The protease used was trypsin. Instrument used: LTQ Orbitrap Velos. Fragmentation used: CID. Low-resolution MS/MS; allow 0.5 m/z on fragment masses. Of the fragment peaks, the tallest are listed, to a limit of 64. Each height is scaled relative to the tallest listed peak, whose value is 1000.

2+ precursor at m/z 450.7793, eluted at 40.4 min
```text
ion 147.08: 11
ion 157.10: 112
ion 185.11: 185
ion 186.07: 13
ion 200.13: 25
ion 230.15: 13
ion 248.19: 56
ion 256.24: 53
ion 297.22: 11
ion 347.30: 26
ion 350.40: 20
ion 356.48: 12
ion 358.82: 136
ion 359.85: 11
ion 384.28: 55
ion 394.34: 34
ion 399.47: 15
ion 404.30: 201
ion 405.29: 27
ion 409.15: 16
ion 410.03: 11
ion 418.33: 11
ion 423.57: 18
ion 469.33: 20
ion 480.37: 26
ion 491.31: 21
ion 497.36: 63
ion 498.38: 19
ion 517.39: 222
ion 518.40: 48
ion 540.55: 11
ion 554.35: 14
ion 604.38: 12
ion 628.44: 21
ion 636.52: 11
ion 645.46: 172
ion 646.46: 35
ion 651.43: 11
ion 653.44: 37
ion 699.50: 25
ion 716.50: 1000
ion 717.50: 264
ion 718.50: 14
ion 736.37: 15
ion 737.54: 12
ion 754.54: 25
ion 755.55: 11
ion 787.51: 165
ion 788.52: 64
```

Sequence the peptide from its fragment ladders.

The 2+ precursor at m/z 450.7793 corresponds to a neutral mass of 899.544 Da.

Here is the y series, read from the C-terminus and starting from water plus a proton (19.018):
y2 248.19: +229.17 = a gap consistent with D + N, or K/Q + T
y3 347.30: +99.11 = V
y4 404.30: +57.00 = G
y5 517.39: +113.09 = L/I
y6 645.46: +128.07 = K/Q
y7 716.50: +71.04 = A
y8 787.51: +71.01 = A
Step from the final y ion to the whole peptide (MH+): 113.04 = L/I

From a start of one proton (1.007), the b ions read from the N-terminal end:
b2 185.11: +184.10 = a gap consistent with A + L/I, or P + S
b3 256.24: +71.13 = A
b4 384.28: +128.04 = K/Q
b5 497.36: +113.08 = L/I
b ion 653.44: +156.08 = a gap consistent with R, or G + V
b ion 754.54: +101.10 = T
(MH+ - H2O) less the final b ion: 128.00 = K/Q

We match the spectrum to LAAQLGVTK, calculated mass 899.544 Da. The masses do not tell L from I or K from Q, so that choice is not read from the ladders.

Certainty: 99%
Fragment matches:
- y(2) +TK, 248.19
- y(3) +V, 347.30
- y(4) +G, 404.30
- y(5) +L, 517.39
- y(6) +Q, 645.46
- y(7) +A, 716.50
- y(7)++, 358.82
- y(8) +A, 787.51
- y(8)++, 394.34
- b(2) +LA, 185.11
- b(3) +A, 256.24
- b(4) +Q, 384.28
- b(5) +L, 497.36
- b(7) +GV, 653.44
- b(8) +T, 754.54
- y(6)-NH3, 628.44
- y(7)-NH3, 699.50
- b(5)-NH3, 480.37
- a(2), 157.10
- y(4) isotope, 405.29
- b(5) isotope, 498.38
- y(5) isotope, 518.40
- y(6) isotope, 646.46
- y(7) isotope, 717.50
- b(8) isotope, 755.55
- y(8) isotope, 788.52